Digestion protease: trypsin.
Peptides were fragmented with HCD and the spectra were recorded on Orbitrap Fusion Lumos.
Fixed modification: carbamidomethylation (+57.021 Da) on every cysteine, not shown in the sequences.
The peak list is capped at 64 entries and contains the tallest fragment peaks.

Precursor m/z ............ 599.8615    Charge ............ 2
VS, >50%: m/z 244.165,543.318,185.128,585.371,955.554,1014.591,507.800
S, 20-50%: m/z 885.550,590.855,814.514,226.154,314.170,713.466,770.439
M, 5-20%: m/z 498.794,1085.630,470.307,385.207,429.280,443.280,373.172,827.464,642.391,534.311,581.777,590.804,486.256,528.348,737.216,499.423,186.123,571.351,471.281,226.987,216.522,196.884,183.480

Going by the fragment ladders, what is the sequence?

Precursor at m/z 599.8615 and 2+, hence neutral mass 1197.708 Da.

The y series is read from the C-terminus and starts from water plus a proton (19.018):
y2 244.165: +225.147 = perhaps K + P (order unknown)
y4 429.280: +185.115 = perhaps G + K (order unknown)
y5 528.348: +99.068 = V
y6 585.371: +57.023 = G
y7 713.466: +128.095 = K
y8 814.514: +101.048 = T
y9 885.550: +71.036 = A
y10 1014.591: +129.041 = E
y11 1085.630: +71.039 = A
Last y ion to MH+: 113.09 = L/I

Start at 1.007 (a proton) and follow the b series from the N-terminus:
b2 185.128: +184.121 = perhaps A + L/I (order unknown)
b3 314.170: +129.042 = E
b4 385.207: +71.037 = A
b5 486.256: +101.049 = T
b? 770.439: +284.183 = perhaps K + R (order unknown)
b? 827.464: +57.025 = G
b? 955.554: +128.090 = K
The gap from the last b ion to the whole peptide (MH+, less water) is 225.15, which corresponds to perhaps K + P (order unknown)

Together the steps give LAEATKGVGK[225.147], with each open stretch written as its mass. L stands for leucine or isoleucine, which have the same mass.

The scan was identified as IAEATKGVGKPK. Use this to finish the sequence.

225.147 = PK (calculated 225.148)
Peptide mass: 1197.708 Da (calculated).

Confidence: almost certain
Fragment matches: 185.128 -> b2, 186.123 -> int. KG, 226.154 -> y2-H2O, 244.165 -> y2, 314.170 -> b3, 373.172 -> int. AEAT, 385.207 -> b4, 429.280 -> y4, 443.280 -> y9 2+, 486.256 -> b5, 498.794 -> y10-H2O 2+, 507.800 -> y10 2+, 528.348 -> y5, 534.311 -> y11-H2O 2+, 543.318 -> y11 2+, 585.371 -> y6, 590.855 -> parent-H2O 2+, 713.466 -> y7, 770.439 -> b8, 814.514 -> y8, 827.464 -> b9, 885.550 -> y9, 955.554 -> b10, 1014.591 -> y10, 1085.630 -> y11